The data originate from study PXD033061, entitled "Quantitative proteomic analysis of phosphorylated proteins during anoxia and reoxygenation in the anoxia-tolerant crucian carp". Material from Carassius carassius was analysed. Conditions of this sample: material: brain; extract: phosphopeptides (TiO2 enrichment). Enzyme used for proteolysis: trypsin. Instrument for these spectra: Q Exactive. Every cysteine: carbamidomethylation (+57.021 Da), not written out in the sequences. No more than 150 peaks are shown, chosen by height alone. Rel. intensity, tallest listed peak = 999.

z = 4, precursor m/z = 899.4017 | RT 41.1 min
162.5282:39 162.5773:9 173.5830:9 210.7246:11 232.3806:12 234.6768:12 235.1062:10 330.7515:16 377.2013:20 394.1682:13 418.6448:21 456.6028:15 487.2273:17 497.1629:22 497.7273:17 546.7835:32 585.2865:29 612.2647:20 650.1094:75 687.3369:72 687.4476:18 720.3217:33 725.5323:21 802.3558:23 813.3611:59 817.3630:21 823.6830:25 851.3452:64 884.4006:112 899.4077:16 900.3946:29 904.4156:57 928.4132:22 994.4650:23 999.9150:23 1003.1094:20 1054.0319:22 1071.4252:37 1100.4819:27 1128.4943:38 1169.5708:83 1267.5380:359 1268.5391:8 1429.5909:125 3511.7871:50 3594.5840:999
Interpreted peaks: 687.3369 (y6), 802.3558 (y7), 1128.4943 (y10), 720.3217 (b6), 994.4650 (b8), 497.7273 (b8++), 612.2647 (b10++), 1429.5909 (y26-NH3++), 487.2273 (b4-NH3), 928.4132 (b16-NH3++), 3594.5840 (precursor)
Candidate: YRPSSEHHNDNFSLSTIAEGSHPNDDPNSQNK
Confidence in the match: low, 60%
Could also be: -
Observed mass: 3593.578 Da